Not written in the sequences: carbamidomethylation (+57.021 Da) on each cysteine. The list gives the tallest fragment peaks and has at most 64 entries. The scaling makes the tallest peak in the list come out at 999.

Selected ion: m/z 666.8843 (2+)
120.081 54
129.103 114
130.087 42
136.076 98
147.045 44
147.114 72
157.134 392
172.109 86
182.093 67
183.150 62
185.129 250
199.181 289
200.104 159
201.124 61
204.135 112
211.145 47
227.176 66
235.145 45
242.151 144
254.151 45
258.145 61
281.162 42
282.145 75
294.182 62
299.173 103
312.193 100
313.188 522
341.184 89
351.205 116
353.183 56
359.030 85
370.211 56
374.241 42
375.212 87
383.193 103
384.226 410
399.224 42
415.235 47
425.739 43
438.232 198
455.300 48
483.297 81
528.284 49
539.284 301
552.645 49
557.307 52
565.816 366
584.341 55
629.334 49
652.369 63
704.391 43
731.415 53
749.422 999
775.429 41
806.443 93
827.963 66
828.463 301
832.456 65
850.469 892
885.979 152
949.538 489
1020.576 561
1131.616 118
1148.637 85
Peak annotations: immonium F at 120.081, y(1)-H2O at 129.103, y(1)-NH3 at 130.087, y(1) at 147.114, a(2) at 157.134, QA-CO internal at 172.109, PI-CO internal at 183.150, b(2) at 185.129, QA internal at 200.104, VT internal at 201.124, y(2) at 204.135, PI internal at 211.145, LQ internal at 242.151, TPI-H2O internal at 294.182, QAV internal at 299.173, TPI internal at 312.193, b(3) at 313.188, y(3) at 351.205, y(7)++ at 375.212, b(4) at 384.226, PITS internal at 399.224, y(8)++ at 425.739, y(4) at 438.232, a(5) at 455.300, b(5) at 483.297, y(5) at 539.284, y(11)-H2O++ at 565.816, b(6) at 584.341, y(6) at 652.369, y(7)-H2O at 731.415, y(7) at 749.422, y(8)-H2O at 832.456, y(8) at 850.469, y(9) at 949.538, y(10) at 1020.576, y(11)-NH3 at 1131.616, y(11) at 1148.637
Best hit: ALQAVTPITSFGK
P(correct): 99%
Could also be: none
Mods: none | Chemical formula: C61H101N15O18 | Organism: Homo sapiens | Measured neutral mass: 1331.754 Da | Stretches of unproven order: A1-L2

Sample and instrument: This sample is of Homo sapiens origin. Tandem mass spectra were obtained by HCD.